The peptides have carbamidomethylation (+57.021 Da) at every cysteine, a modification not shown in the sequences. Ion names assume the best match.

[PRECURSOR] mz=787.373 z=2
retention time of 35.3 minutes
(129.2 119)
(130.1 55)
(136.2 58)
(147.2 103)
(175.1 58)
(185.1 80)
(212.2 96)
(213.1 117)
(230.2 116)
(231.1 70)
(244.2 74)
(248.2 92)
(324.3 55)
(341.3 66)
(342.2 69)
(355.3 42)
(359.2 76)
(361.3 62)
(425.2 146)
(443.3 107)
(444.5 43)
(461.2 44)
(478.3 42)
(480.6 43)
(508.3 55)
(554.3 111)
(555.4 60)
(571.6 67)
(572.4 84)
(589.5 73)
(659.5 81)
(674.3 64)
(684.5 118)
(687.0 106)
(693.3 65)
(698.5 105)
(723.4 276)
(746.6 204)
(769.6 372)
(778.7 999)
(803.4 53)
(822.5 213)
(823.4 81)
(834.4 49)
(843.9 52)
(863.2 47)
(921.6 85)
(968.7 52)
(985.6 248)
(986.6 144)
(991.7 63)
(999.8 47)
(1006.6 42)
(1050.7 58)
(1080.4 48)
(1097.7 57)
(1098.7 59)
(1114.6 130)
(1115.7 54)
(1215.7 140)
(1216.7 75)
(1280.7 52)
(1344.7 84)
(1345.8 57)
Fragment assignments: 147.2 (y1 +K); 248.2 (y2 +T); 361.3 (y3 +L); 508.3 (y4 +M[+15.9949]); 723.4 (y6 +SQ); 822.5 (y7 +V); 985.6 (y8 +Y); 1114.6 (y9 +E); 1215.7 (y10 +T); 1344.7 (y11 +E); 359.2 (b3 +QTE); 129.2 (y1-H2O); 212.2 (b2-H2O); 213.1 (b2-NH3); 341.3 (b3-H2O); 342.2 (b3-NH3); 443.3 (b4-NH3); 834.4 (b7-NH3); 230.2 (b2 or y2-H2O); 778.7 (p-H2O++); 136.2 (imm Y); 444.5 (b4-NH3 isotope); 823.4 (y7 isotope); 986.6 (y8 isotope); 1115.7 (y9 isotope); 1216.7 (y10 isotope); 1345.8 (y11 isotope)
Match: QTETEYVSQM[+15.9949]LTK
Confidence: secure
Modifications: oxidation on M10
Elemental formula: C66H108N16O26S
Monoisotopic mass: 1572.7341 Da
Neutral mass: 1572.731 Da
Order taken from the database: Q1-T2, S8-Q9

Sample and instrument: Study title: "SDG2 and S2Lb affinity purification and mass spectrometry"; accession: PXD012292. Sampled organism(s): Arabidopsis thaliana. Sample details: material: seedlings; time: 10 days old. Proteins were cut into peptides with trypsin. Data were collected on Orbitrap Fusion. Expect fragment mass errors of up to 0.5 m/z.